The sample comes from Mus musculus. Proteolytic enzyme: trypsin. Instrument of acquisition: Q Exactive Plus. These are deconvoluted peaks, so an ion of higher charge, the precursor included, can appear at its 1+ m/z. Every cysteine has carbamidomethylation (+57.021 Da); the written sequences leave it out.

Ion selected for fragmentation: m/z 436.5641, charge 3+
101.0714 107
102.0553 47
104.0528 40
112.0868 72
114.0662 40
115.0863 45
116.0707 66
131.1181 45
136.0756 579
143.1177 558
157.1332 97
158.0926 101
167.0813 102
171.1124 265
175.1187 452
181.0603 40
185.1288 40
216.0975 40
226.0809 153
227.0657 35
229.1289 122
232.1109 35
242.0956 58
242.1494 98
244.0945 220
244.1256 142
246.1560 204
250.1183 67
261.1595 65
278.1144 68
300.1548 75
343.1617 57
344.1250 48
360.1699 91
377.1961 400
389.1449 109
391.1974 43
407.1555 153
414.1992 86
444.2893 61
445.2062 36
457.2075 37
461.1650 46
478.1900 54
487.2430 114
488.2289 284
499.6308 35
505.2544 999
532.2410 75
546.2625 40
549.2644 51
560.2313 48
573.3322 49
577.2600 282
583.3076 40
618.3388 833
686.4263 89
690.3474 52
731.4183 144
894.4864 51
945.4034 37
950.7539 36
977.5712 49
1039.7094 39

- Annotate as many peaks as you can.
  175.1187 y1 +R
246.1560 y2 +A
377.1961 y3 +M
505.2544 y4 +Q
618.3388 y5 +I
731.4183 y6 +L
894.4864 y7 +Y
171.1124 b2 +AV
300.1548 b3 +E
414.1992 b4 +N
577.2600 b5 +Y
690.3474 b6 +L
158.0926 y1-17
229.1289 y2-17
360.1699 y3-17
487.2430 y4-18
488.2289 y4-17
560.2313 b5-17
143.1177 a2
549.2644 a5
216.0975 int(EN-28)
226.0809 int(EN-18)
242.1494 int(IQ)
244.0945 int(EN)
250.1183 int(NY-28)
278.1144 int(NY)
343.1617 int(VEN)
389.1449 int(ENY-18)
391.1974 int(NYL)
407.1555 int(ENY)
101.0714 immonium Q
102.0553 immonium E
104.0528 immonium M
112.0868 immonium R-17
136.0756 immonium Y

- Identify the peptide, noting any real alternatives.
  AVENYLIQMAR
P(correct): 0.99
Also possible: none found

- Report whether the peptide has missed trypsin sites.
  None.

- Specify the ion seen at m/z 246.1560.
  Assignment for m/z 246.1560: y2, i.e. the last 2 residues (AR), charge 1+.

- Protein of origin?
  Programmed cell death protein 5 (Pdcd5, P56812), residues 69 to 79.